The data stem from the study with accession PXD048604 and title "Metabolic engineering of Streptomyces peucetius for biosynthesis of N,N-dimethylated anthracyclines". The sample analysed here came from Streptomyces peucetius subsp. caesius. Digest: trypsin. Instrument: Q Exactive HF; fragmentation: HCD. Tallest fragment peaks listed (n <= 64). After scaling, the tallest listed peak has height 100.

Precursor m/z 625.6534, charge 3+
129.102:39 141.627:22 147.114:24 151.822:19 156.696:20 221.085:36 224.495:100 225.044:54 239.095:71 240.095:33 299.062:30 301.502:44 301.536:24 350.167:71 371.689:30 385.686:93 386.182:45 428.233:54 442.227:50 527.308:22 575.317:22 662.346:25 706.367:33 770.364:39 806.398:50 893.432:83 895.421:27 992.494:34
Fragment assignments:
385.686 b8^2
893.432 y10
350.167 b7^2
806.398 y9
442.227 b9^2
129.102 y1-H2O
770.364 b8
992.494 y11
706.367 b8-CH4SO
662.346 y7
147.114 y1
575.317 y6
Top hit: KTM[Oxidation]GHAGAIVSGSSGTAQAK
Conf.: 90%
Calculated monoisotopic mass: 1873.9316 Da
Precursor error: +3.6 ppm
Backbone bonds with an ion: 8 of 19
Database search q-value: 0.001
Observed mass: 1873.938 Da
Termini: one end was not made by the enzyme